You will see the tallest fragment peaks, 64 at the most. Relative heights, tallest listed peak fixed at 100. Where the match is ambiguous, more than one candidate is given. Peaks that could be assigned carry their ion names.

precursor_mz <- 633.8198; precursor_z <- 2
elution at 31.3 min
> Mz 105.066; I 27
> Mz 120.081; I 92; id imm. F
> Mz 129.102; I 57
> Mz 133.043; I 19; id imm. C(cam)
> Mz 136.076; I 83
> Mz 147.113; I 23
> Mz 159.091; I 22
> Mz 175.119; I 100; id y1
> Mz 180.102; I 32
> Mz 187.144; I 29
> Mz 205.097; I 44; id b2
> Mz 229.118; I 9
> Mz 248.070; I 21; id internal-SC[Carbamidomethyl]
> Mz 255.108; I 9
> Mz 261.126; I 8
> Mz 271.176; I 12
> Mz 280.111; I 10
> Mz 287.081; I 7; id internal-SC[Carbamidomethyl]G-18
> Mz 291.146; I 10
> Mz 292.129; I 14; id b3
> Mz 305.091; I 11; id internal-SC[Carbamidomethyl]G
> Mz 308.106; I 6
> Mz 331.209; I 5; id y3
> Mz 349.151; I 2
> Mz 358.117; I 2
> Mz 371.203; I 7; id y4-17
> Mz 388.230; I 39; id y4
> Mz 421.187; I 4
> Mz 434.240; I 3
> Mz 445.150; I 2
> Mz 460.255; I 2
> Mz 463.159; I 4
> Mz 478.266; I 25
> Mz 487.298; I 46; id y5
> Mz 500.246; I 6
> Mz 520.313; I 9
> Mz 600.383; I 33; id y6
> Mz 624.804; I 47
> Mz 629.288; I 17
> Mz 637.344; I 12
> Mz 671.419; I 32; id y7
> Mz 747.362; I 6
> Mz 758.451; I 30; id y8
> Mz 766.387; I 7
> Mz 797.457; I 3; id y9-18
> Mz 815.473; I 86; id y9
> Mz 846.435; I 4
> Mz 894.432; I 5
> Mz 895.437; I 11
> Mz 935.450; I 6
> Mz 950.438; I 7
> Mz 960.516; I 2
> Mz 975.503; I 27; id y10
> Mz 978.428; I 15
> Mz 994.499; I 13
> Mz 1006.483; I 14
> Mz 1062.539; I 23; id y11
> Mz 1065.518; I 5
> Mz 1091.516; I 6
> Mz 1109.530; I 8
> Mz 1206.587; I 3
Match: GFSC[Carbamidomethyl]GSAIVGGVR - 99%
Calculated monoisotopic mass: 1265.6187 Da
Intensity explained: 52%
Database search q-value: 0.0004
Neutral mass: 1265.625 Da
Residues the ladder does not order: G1-F2, G11-V12

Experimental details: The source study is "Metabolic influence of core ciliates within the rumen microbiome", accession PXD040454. Sample from Capra hircus. Sample conditions: material: rumen fluid. Digestion was done with trypsin. MS/MS acquired on Q Exactive HF.